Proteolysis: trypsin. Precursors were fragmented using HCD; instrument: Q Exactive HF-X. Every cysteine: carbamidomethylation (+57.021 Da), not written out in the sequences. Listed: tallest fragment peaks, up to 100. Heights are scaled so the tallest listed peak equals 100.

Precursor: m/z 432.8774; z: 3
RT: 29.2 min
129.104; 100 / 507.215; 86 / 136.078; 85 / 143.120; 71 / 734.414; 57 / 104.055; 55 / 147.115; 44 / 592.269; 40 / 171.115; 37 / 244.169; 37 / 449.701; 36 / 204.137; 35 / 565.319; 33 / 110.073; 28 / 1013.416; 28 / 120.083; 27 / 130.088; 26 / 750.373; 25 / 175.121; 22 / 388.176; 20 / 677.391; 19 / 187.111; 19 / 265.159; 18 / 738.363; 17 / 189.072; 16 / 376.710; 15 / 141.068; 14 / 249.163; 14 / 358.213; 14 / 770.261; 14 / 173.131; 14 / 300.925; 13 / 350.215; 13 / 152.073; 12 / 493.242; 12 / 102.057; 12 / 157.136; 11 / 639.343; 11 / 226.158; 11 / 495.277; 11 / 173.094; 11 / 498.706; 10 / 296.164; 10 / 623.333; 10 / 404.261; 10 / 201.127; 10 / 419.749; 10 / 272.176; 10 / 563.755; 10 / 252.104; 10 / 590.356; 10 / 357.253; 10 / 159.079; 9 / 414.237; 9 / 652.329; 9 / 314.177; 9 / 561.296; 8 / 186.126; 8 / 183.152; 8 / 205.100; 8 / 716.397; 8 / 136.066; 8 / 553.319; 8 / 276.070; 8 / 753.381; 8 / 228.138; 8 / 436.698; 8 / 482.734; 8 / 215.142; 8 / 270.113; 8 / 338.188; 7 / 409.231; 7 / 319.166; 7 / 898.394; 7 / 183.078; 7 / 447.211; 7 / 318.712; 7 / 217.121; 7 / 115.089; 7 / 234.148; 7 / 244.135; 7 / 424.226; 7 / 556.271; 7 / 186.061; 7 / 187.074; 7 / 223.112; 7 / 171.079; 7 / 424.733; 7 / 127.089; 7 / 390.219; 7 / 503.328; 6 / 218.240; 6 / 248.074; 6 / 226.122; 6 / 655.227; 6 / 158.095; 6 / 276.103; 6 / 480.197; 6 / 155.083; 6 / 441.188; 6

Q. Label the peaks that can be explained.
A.
mz,ion
147.115,y1 +K
244.169,y2 +P
358.213,y3 +N
495.277,y4 +H
623.333,y5 +Q
738.363,y6 +D
898.394,y7 +C
449.701,y7^2
1013.416,y8 +N[Deamidated]
507.215,y8^2
563.755,y9^2 +L
592.269,y10^2 +G
171.115,b2 +IG
129.104,y1-H2O
130.088,y1-NH3
226.158,y2-H2O
441.188,y7-NH3^2
498.706,y8-NH3^2
143.120,a2
110.073,Imm-H

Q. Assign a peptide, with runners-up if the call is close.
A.
#1 IGLN[Deamidated]CDQHNPK | secure, 99%